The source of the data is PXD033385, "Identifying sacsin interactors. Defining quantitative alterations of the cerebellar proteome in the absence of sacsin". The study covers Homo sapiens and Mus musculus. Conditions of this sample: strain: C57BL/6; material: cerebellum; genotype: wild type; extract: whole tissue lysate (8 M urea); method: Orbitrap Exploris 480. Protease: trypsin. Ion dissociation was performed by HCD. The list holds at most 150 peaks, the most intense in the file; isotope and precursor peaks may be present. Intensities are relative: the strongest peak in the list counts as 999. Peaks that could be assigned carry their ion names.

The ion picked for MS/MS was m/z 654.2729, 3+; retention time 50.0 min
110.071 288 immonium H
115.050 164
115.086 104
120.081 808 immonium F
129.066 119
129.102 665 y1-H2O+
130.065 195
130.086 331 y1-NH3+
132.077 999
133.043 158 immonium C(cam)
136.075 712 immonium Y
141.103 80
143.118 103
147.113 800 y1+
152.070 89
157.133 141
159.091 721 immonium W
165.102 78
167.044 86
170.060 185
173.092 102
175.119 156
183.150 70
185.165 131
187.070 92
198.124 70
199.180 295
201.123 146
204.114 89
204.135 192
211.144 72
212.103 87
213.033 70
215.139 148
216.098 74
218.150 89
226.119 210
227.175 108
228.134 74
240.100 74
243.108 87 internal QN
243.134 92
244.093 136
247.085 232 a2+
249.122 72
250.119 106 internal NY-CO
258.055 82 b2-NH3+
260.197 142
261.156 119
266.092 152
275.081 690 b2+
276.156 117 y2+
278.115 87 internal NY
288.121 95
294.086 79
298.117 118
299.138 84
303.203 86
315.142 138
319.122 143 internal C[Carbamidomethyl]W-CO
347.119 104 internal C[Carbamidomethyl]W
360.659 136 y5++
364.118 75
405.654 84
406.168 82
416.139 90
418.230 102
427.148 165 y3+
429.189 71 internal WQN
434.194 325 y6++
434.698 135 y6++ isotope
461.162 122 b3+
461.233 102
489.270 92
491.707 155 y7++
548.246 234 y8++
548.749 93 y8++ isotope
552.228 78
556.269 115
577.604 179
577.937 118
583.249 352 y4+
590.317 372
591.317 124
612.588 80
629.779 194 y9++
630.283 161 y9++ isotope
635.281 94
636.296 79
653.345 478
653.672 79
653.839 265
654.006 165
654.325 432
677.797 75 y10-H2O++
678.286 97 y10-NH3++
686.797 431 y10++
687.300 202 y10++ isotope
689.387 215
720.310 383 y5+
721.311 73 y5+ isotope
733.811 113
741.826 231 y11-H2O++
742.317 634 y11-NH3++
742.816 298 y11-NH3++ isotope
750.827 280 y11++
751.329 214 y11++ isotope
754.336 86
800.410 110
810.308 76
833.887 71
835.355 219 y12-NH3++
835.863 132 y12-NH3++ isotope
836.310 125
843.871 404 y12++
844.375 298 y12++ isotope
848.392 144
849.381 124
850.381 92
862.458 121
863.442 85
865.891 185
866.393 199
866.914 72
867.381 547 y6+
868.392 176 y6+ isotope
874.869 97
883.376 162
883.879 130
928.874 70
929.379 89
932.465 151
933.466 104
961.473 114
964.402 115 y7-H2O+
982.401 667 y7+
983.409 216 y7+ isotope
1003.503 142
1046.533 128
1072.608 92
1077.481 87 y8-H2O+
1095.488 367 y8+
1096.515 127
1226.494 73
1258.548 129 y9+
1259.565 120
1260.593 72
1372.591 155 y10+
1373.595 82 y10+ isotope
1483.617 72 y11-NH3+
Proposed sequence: NC[Carbamidomethyl]WQNYLDFHRC[Trioxidation]EK
Assignment confidence: probable
Modified residues: carbamidomethylation on C2 and trioxidation on C12
Molecular formula: C83H117N25O27S2
Precursor error: -1.2 ppm
Explained intensity: 54%
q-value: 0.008
Measured neutral mass: 1959.797 Da